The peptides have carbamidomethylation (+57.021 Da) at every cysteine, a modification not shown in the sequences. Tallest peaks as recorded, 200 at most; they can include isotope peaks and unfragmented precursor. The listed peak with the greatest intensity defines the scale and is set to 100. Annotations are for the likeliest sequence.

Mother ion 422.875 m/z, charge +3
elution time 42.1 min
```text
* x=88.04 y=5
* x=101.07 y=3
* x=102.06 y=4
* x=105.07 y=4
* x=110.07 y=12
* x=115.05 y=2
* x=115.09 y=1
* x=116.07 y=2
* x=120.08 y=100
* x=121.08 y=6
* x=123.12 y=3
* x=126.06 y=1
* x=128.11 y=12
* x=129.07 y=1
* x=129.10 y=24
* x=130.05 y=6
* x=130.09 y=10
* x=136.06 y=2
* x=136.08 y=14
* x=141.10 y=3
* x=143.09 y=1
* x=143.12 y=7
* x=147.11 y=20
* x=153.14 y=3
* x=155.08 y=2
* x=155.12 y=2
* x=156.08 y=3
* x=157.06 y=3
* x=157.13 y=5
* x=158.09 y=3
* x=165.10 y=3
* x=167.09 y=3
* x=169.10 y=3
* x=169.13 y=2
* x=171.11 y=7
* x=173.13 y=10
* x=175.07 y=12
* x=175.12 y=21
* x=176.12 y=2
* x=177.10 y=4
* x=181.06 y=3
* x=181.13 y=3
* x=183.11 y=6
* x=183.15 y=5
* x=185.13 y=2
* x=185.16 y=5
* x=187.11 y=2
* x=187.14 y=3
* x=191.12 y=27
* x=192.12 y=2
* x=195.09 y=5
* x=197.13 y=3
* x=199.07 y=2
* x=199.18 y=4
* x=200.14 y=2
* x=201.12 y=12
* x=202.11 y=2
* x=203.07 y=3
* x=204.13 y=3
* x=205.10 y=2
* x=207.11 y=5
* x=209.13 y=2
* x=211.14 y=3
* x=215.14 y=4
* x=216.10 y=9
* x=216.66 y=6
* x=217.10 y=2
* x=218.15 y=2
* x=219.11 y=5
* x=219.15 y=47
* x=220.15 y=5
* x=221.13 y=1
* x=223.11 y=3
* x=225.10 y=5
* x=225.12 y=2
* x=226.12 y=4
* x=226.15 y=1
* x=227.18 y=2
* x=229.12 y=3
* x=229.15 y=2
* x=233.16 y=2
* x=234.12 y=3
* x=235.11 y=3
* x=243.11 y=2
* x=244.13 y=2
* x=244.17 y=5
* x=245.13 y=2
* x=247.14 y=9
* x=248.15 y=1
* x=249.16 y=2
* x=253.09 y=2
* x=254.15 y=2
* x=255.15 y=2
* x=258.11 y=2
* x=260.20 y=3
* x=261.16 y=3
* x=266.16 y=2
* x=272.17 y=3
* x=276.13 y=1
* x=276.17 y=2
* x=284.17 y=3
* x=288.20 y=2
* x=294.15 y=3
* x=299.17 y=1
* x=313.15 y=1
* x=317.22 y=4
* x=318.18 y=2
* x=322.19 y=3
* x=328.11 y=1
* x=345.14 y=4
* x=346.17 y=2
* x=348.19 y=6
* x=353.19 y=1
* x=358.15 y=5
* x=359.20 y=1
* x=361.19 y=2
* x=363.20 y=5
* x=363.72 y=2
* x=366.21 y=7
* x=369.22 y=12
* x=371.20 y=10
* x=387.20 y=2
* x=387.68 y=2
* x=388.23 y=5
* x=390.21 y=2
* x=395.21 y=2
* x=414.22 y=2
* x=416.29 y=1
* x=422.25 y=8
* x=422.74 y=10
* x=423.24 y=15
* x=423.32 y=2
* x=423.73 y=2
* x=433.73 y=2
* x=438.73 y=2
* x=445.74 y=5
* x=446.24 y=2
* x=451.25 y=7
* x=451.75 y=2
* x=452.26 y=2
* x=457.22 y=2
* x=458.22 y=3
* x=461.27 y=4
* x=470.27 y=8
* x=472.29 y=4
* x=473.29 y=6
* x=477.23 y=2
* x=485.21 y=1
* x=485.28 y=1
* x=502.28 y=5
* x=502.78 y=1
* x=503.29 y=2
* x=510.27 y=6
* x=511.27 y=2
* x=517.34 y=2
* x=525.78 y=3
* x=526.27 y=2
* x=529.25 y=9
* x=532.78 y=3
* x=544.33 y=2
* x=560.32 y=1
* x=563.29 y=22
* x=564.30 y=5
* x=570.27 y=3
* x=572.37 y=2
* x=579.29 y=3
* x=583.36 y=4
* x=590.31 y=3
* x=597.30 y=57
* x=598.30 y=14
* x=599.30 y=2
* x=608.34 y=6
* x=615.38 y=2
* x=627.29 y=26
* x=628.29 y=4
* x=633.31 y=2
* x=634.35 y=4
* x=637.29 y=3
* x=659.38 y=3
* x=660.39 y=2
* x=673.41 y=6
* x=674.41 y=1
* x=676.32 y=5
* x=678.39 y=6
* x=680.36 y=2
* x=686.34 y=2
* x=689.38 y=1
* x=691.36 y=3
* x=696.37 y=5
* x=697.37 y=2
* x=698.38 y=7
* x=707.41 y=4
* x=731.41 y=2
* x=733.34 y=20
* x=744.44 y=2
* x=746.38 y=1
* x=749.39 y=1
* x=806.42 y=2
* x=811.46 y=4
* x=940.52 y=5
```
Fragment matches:
147.11  y1 +K
261.16  y2 +N
348.19  y3 +S
461.27  y4 +L
608.34  y5 +F
707.41  y6 +V
451.25  y8²⁺ +GH
532.78  y9²⁺ +Y
203.07  b2 +DS
129.10  y1-H2O
130.09  y1-NH3
244.13  y2-NH3
414.22  y7-NH3²⁺
88.04  a1
175.07  a2
294.15  internal GHV
358.15  internal YGH
457.22  internal YGHV
110.07  Imm-H
120.08  Imm-F
136.08  Imm-Y
121.08  Imm-F isotope
451.75  y8²⁺ isotope
Leading candidate: DSYGHVFLSNK
Chance of being right: 99%
PTMs: none | Elemental formula: C57H83N15O18 | Theoretical neutral mass: 1265.6041 Da | Share of listed intensity explained: 24% | Backbone bonds with an ion: 8 of 10 | Protein match: Hephaestin (Heph, Q9Z0Z4) | Protein positions: 762-772 | Stretches of unproven order: D1-S2, G4-H5
Probably co-isolated: IGFCPPR (2+), giving b2 171.11, y1 175.12, y2 272.17, b3 318.18, y3 369.22, y4 529.25, y5 676.32, y6 733.34

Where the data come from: The sample originates from Mus musculus. The study asks whether glycolipid- and galectin-driven (GL-Lect) endocytosis operates in mouse intestinal enterocytes. Galectins in jejunum enterocyte lysates were enriched with lactose beads and identified by MS. His-tagged galectin-3 bound to jejunum (versus PBS alone) was pulled down with Ni-NTA to identify its binding partners. Sample conditions: strain: C57BL/6; material: jejunum enterocytes. The peptides come from proteins digested with trypsin. Fragment ions were generated by HCD.